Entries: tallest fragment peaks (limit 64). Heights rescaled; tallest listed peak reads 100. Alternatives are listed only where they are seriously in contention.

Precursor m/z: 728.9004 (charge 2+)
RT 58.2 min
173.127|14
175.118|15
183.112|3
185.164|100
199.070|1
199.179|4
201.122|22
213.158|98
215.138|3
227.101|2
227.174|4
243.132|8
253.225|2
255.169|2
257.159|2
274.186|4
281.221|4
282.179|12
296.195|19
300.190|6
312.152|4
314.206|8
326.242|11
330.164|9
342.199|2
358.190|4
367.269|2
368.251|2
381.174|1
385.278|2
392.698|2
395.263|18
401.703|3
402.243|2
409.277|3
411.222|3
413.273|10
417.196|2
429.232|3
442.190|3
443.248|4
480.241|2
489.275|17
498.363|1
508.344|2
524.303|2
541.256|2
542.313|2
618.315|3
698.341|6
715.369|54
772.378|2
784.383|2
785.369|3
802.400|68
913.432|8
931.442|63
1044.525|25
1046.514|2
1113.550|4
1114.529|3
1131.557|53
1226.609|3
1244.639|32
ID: VILSLESPESQVR (near certain)
Matched intensity: 93%
Cleavages seen: 11 of 12
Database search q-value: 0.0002
Protein: Chromosomal partitioning protein ParB (parB, A0A0K2G720)
Matched peaks: 173.13 is internal-LS-CO, 175.12 is y1, 183.11 is internal-LS-H2O, 185.16 is a2, 199.18 is internal-IL-CO, 201.12 is internal-LS, 213.16 is b2, 215.14 is internal-LE-CO, 227.10 is internal-PE, 227.17 is internal-IL, 243.13 is internal-LE, 257.16 is y2-NH3, 274.19 is y2, 296.20 is internal-ILS-H2O, 312.15 is internal-SLE-H2O, 314.21 is internal-ILS, 326.24 is b3, 330.16 is internal-SLE, 358.19 is y6^2, 385.28 is a4, 392.70 is y7-H2O^2, 395.26 is b4-H2O, 401.70 is y7^2, 402.24 is y3, 413.27 is b4, 417.20 is internal-SLES, 442.19 is internal-PESQ, 443.25 is internal-LSLE, 489.28 is y4, 508.34 is b5-H2O, 541.26 is internal-PESQV, 618.32 is y5, 698.34 is y6-NH3, 715.37 is y6, 784.38 is y7-H2O, 785.37 is y7-NH3, 802.40 is y7, 913.43 is y8-H2O, 931.44 is y8, 1044.53 is y9, 1113.55 is y10-H2O, 1114.53 is y10-NH3, 1131.56 is y10, 1244.64 is y11

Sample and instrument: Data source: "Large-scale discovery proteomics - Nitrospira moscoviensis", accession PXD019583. Material from Nitrospira moscoviensis was analysed. Sample details: run type: fraction series; strain: M-1; genome: NZ_CP011801.1; material: cells; medium: NOB mineral salts medium with nitrite; setting: membrane bioreactor, steady state; extract: soluble protein fraction, high pH reversed-phase fractionated; fraction: high pH fraction 5. Enzymatic digestion was performed using trypsin. The instrument was Q Exactive.